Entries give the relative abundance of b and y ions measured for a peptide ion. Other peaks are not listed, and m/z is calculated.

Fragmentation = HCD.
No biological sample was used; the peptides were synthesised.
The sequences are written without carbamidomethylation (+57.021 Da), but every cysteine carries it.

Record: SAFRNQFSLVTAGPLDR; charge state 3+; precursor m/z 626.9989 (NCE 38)
(159.076,11) [b(2)];
(175.119,59) [y(1)];
(250.645,9) [y(4)++];
(279.156,3) [y(5)++];
(290.146,6) [y(2)];
(306.145,2) [b(3)];
(352.677,4) [b(6)++];
(403.230,7) [y(3)];
(426.212,4) [b(7)++];
(462.246,8) [b(4)];
(469.728,6) [b(8)++];
(500.283,31) [y(4)];
(526.270,1) [b(9)++];
(557.304,88) [y(5)];
(576.289,9) [b(5)];
(628.341,59) [y(6)];
(704.347,26) [b(6)];
(729.389,100) [y(7)];
(828.457,31) [y(8)];
(851.416,12) [b(7)];
(860.960,2) [y(15)++];
(938.448,36) [b(8)];
(941.541,8) [y(9)];
(1028.573,7) [y(10)];
(1051.532,30) [b(9)];
(1150.600,3) [b(10)]

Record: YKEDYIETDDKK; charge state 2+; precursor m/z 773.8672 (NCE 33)
(147.113,22) [y(1)];
(275.208,56) [y(2)];
(292.166,54) [b(2)];
(390.235,26) [y(3)];
(421.208,33) [b(3)];
(505.262,10) [y(4)];
(536.235,24) [b(4)];
(606.309,31) [y(5)];
(628.288,6) [y(10)++];
(692.336,38) [y(11)++];
(699.298,13) [b(5)];
(735.352,40) [y(6)];
(812.383,12) [b(6)];
(848.436,31) [y(7)];
(941.425,8) [b(7)];
(1011.499,36) [y(8)];
(1042.473,4) [b(8)];
(1126.526,43) [y(9)];
(1157.500,8) [b(9)];
(1255.569,100) [y(10)];
(1272.527,16) [b(10)];
(1383.664,3) [y(11)];
(1400.622,4) [b(11)]

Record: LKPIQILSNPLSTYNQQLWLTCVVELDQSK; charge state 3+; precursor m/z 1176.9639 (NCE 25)
(234.145,11) [y(2)];
(242.186,11) [b(2)];
(362.203,11) [y(3)];
(477.230,44) [y(4)];
(580.382,6) [b(5)];
(590.314,22) [y(5)];
(693.466,11) [b(6)];
(719.357,50) [y(6)];
(739.371,6) [y(12)++];
(806.550,11) [b(7)];
(818.425,39) [y(7)];
(893.582,6) [b(8)];
(906.007,28) [b(16)++];
(917.494,17) [y(8)];
(970.036,39) [b(17)++];
(980.993,6) [y(16)++];
(1007.625,33) [b(9)];
(1026.578,50) [b(18)++];
(1077.525,50) [y(9)];
(1119.618,22) [b(19)++];
(1176.160,28) [b(20)++];
(1178.572,100) [y(10)];
(1217.762,11) [b(11)];
(1226.684,11) [b(21)++];
(1261.633,17) [y(21)++];
(1291.656,72) [y(11)];
(1304.794,6) [b(12)];
(1356.233,6) [b(23)++];
(1405.767,6) [b(24)++];
(1470.289,11) [b(25)++];
(1477.736,72) [y(12)];
(1590.820,22) [y(13)];
(1718.878,11) [y(14)]

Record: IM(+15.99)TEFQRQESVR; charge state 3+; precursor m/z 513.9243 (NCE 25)
(175.119,1) [y(1)];
(261.127,9) [b(2)];
(361.219,1) [y(3)];
(362.174,1) [b(3)];
(387.714,1) [y(6)++];
(451.744,2) [y(7)++];
(525.278,8) [y(8)++];
(589.799,8) [y(9)++];
(618.321,2) [y(5)];
(640.323,100) [y(10)++];
(713.841,43) [y(11)++]

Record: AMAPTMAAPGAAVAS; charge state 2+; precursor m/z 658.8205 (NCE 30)
(106.050,22) [y(1)];
(177.087,71) [y(2)];
(203.085,74) [b(2)];
(274.122,43) [b(3)];
(276.155,6) [y(3)];
(371.175,4) [b(4)];
(472.222,49) [b(5)];
(572.304,100) [y(7)];
(603.263,23) [b(6)];
(643.341,38) [y(8)];
(674.300,40) [b(7)];
(745.337,67) [b(8)];
(899.411,19) [b(10)];
(970.448,37) [b(11)];
(1041.486,84) [b(12)];
(1043.519,5) [y(12)];
(1140.554,6) [b(13)]

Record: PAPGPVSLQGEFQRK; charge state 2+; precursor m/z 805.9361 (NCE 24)
(169.097,2) [b(2)];
(323.171,1) [b(4)];
(578.341,1) [y(4)];
(644.854,3) [y(11)++];
(673.365,2) [y(12)++];
(721.891,100) [y(13)++];
(757.410,6) [y(14)++];
(764.405,2) [y(6)];
(892.464,2) [y(7)];
(1005.548,1) [y(8)];
(1092.580,2) [y(9)];
(1288.701,1) [y(11)];
(1345.722,1) [y(12)];
(1442.775,2) [y(13)]

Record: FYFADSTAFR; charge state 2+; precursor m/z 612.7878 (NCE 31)
(175.119,13) [y(1)];
(311.139,43) [b(2)];
(322.187,2) [y(2)];
(393.224,3) [y(3)];
(457.722,2) [y(8)++];
(458.207,6) [b(3)];
(494.272,3) [y(4)];
(581.304,27) [y(5)];
(696.331,35) [y(6)];
(767.368,56) [y(7)];
(914.437,100) [y(8)];
(1077.500,9) [y(9)]